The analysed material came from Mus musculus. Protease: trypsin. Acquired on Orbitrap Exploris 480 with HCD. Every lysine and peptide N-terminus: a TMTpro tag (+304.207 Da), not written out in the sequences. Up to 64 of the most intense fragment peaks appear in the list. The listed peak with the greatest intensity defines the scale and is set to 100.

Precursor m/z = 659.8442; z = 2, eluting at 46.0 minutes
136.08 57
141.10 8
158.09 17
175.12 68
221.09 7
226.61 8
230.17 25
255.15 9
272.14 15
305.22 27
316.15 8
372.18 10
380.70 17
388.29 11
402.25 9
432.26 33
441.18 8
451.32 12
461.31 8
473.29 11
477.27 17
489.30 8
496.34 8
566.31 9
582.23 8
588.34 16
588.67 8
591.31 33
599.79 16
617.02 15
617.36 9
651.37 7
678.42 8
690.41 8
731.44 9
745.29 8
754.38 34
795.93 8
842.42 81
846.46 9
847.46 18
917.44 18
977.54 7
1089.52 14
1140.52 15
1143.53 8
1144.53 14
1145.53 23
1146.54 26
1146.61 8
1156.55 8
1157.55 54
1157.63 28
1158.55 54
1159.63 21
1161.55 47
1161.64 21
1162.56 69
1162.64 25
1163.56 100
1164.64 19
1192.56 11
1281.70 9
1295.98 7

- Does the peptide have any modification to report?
  No, none to report.

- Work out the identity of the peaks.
  175.12 [y1 +R] | 402.25 [y3 +LN] | 842.42 [y6 +NYY] | 477.27 [b2 +GD] | 591.31 [b3 +N] | 754.38 [b4 +Y] | 917.44 [b5 +Y] | 158.09 [y1-NH3] | 272.14 [y2-NH3] | 441.18 [int. NYY] | 136.08 [imm(Y)] | 305.22 [intact tag]

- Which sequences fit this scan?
  #1 GDNYYLNR 95%